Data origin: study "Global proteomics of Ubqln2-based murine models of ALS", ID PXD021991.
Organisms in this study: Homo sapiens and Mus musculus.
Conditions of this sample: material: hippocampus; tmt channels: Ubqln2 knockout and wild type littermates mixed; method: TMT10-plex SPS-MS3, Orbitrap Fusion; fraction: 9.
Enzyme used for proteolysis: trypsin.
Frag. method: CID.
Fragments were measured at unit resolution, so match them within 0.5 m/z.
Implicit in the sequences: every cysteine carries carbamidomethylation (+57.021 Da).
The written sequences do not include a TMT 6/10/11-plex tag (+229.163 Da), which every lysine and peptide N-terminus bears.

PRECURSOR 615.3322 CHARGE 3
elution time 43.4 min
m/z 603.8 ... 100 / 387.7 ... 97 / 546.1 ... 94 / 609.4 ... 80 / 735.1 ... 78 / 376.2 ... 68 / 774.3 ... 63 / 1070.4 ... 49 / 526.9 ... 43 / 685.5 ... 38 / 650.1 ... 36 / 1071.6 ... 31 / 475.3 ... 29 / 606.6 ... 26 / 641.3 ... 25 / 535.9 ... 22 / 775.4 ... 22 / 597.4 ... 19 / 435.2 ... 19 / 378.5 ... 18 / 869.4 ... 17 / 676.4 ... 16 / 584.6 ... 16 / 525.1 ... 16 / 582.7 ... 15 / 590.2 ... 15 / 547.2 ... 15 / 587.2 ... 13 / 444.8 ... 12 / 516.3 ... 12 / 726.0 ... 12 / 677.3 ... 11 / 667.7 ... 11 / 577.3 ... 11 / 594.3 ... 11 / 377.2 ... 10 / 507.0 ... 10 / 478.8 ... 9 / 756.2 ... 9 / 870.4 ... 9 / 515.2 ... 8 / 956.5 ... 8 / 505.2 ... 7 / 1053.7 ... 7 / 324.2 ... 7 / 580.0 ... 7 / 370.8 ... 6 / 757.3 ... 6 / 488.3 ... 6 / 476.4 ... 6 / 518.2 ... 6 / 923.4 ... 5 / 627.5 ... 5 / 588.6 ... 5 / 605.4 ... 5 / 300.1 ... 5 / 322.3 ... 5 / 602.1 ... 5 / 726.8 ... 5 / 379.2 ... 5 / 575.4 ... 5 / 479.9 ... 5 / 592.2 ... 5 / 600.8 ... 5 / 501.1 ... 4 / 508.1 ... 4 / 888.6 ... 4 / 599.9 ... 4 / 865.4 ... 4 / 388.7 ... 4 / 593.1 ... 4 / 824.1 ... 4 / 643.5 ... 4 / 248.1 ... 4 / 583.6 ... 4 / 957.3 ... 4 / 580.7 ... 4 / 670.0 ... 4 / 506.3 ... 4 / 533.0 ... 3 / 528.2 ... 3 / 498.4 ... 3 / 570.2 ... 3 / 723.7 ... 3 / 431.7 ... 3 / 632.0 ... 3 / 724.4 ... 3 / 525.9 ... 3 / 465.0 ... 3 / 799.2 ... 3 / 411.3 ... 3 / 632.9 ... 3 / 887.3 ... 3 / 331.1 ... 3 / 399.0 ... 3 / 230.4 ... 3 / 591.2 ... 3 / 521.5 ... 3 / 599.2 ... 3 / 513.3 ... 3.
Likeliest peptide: TSGAPPESNPSDVK
How sure: confident, 99%
Monoisotopic mass: 1842.9729 Da | Error: +1.0 ppm | Share of listed intensity explained: 63% | Measured neutral mass: 1842.975 Da
Fragment ions:
mz,ion
376.2,y1
475.3,y2
590.2,y3
677.3,y4
774.3,y5
387.7,y5²⁺
444.8,y6²⁺
650.1,y10²⁺
331.1,b1
546.1,b4
869.4,b7
435.2,b7²⁺
956.5,b8
478.8,b8²⁺
1070.4,b9
535.9,b9²⁺
584.6,b10²⁺
735.1,b13²⁺
526.9,b9-H2O²⁺
726.0,b13-H2O²⁺
676.4,b12-H2O²⁺ or y11-H2O²⁺
685.5,y11²⁺ or b12²⁺
609.4,p-H2O³⁺
377.2,y1 iso1
476.4,y2 iso1
547.2,b4 iso1
591.2,y3 iso1
775.4,y5 iso1
957.3,b8 iso1
1071.6,b9 iso1